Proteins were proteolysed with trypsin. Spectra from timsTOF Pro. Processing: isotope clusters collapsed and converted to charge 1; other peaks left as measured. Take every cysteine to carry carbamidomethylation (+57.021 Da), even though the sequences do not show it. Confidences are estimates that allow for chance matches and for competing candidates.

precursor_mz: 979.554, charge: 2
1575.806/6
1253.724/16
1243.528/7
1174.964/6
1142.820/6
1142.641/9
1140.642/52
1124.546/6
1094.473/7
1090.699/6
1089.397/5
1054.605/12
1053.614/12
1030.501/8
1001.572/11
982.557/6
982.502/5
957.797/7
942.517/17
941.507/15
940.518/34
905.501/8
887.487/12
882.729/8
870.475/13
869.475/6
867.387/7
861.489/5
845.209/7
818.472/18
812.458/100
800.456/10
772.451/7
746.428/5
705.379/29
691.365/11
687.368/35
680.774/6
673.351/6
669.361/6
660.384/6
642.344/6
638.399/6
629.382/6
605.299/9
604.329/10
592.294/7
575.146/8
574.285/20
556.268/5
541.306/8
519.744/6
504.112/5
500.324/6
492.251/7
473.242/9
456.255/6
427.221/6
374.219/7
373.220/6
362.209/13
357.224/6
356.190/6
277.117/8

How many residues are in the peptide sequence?
It contains 17 residues.

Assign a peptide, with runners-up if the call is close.
TLFETLLSLQPQITPTR
Probability correct: 99%
Lower-ranked matches: none in contention

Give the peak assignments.
internal FE (277.117); y3-NH3 (356.190); b3 (362.209); y3 (373.220); y4-H2O (456.255); b4-H2O (473.242); b5-H2O (574.285); b5 (592.294); b6-H2O (687.368); b6 (705.379); b7-H2O (800.456); y7 (812.458); b7 (818.472); b8-H2O (887.487); b8 (905.501); y8 (940.518); y9 (1053.614); y10 (1140.642); y11 (1253.724)

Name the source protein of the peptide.
Dynein axonemal heavy chain 2 (Dnah2, P0C6F1), residues 4157 to 4173.